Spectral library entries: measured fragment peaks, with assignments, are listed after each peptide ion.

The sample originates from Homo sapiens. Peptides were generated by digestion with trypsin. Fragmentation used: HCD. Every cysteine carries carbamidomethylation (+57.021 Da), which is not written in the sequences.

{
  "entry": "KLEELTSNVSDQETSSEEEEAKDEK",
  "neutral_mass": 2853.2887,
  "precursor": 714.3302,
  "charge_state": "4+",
  "peak_list": {"101.07": [64, "imm. Q"], "102.06": [82, "imm. E"], "129.10": [165, "y1-H2O"], "136.08": 132, "147.11": [78, "y1"], "186.12": 54, "187.07": 54, "202.08": [79, "internal SN"], "203.07": [73, "internal SD"], "244.09": [77, "internal DQ"], "258.11": [55, "internal QE"], "258.15": [117, "y2-H2O"], "270.16": 179, "272.07": 61, "276.15": [227, "y2"], "299.14": 74, "331.12": [56, "internal SDQ"], "357.71": [67, "b6++"], "391.18": [81, "y3"], "401.11": 100, "419.12": 68, "449.24": [75, "b8-H2O++"], "500.27": [67, "b4"], "507.78": [102, "b9++"], "519.28": [57, "y4"], "551.30": [50, "b10++"], "584.31": 97, "590.31": [67, "y5"], "597.26": [75, "y10++"], "613.36": [196, "b5"], "640.78": [127, "y11++"], "691.30": [282, "y12++"], "696.40": 64, "710.32": 77, "716.32": 67, "719.36": [54, "y6"], "746.82": [77, "y13-H2O++"], "755.82": [233, "y13++"], "765.28": 50, "783.43": [87, "b7-H2O"], "801.44": [126, "b7"], "810.85": [60, "y14-H2O++"], "811.34": [272, "y14-NH3++"], "819.85": [173, "y14++"], "848.40": [76, "y7"], "868.86": [62, "y15-NH3++"], "877.36": [333, "y15++"], "897.48": [70, "b8-H2O"], "898.46": [130, "b8-NH3"], "911.88": [143, "y16-H2O++"], "912.37": [196, "y16-NH3++"], "915.48": [634, "b8"], "920.41": 51, "920.88": [999, "y16++"], "970.41": [116, "y17++"], "977.44": [78, "y8"], "991.44": 79, "1014.55": [160, "b9"], "1027.44": [51, "y18++"], "1105.50": 75, "1106.48": [90, "y9"], "1193.51": [78, "y10"], "1280.55": [98, "y11"], "1381.59": [92, "y12"]}
}
Confidence: 99%

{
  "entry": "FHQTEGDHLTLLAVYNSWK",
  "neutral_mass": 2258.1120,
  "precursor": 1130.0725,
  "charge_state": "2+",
  "peak_list": {"159.09": [185, "imm. W"], "169.13": 70, "175.12": 130, "178.91": 63, "187.10": 71, "205.64": 69, "260.90": 85, "268.11": 145, "285.13": [999, "b2"], "297.31": 82, "333.19": [345, "y2"], "413.19": [435, "b3"], "416.16": 99, "420.22": [410, "y3"], "454.59": 89, "534.27": [216, "y4"], "596.28": 116, "638.39": 104, "643.29": [127, "b5"], "696.84": [168, "b12++"], "697.33": [834, "y5"], "732.36": [120, "b13++"], "732.86": [137, "b13++ iso1"], "782.41": 125, "796.39": [211, "y6"], "797.41": 142, "815.32": [157, "b7"], "825.43": 122, "867.44": [727, "y7"], "952.39": [179, "b8"], "953.37": 136, "979.49": [395, "y17-NH3++"], "988.00": [340, "y17++"], "1037.49": 149, "1049.03": 119, "1056.52": [196, "y18++"], "1058.01": 162, "1064.42": 127, "1065.48": [172, "b9"], "1072.53": 374, "1081.04": 151, "1081.54": 542, "1113.05": 187, "1121.04": [755, "prec-H2O++"], "1175.58": 147, "1194.66": [392, "y10"], "1195.65": 191, "1261.60": [140, "b11-H2O"], "1279.61": [158, "b11"], "1392.70": [426, "b12"], "1393.68": 207, "1444.78": [403, "y12"], "1463.74": [373, "b13"], "1517.80": 172, "1562.78": [161, "b14"], "1563.80": 472, "1616.85": [337, "y14"], "1847.94": 154}
}
Confidence: 90%